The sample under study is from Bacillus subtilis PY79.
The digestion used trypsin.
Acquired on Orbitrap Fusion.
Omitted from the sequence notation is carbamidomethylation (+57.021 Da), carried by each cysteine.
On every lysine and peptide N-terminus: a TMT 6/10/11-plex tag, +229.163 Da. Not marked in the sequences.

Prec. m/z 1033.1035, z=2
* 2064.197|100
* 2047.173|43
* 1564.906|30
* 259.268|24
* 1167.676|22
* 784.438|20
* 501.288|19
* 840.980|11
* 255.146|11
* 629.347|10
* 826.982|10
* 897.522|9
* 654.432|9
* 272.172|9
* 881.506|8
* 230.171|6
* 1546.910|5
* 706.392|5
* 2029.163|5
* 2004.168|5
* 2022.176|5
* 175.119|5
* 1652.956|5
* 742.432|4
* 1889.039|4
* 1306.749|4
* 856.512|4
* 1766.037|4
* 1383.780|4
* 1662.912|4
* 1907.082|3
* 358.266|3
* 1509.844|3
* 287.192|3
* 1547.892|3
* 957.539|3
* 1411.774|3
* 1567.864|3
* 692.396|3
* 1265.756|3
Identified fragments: 175.119 y(1) +R, 272.172 y(2) +P, 654.432 y(6), 957.539 y(9) +SSE, 1167.676 y(11) +PL, 287.192 b(1) +G, 501.288 b(3) +VD, 629.347 b(4) +Q, 742.432 b(5) +I, 1411.774 b(11), 706.392 b(11)²⁺, 1567.864 b(13) +VG, 784.438 b(13)²⁺, 840.980 b(14)²⁺ +L, 897.522 b(15)²⁺ +L, 255.146 y(2)-NH3, 1306.749 y(12)-NH3, 1546.910 y(14)-H2O, 1547.892 y(14)-NH3, 881.506 b(6)-NH3, 358.266 a(2), 1383.780 a(11), 230.171 whole tag
Putative IDs:
- GVDQIRPLSSEVGLLPR	firm, 99%
Mods: only the fixed ones
Calculated monoisotopic mass: 2064.1894 Da
Precursor mass error: +1.5 ppm
Share of listed intensity explained: 42%
Cleavages seen: 11 of 16
Source protein: Polyribonucleotide nucleotidyltransferase (pnp, P50849)
Residues: 321-337
Protein's organism: Bacillus subtilis
Stretches of unproven order: V2-D3, P7-L8, S9-E11, V12-G13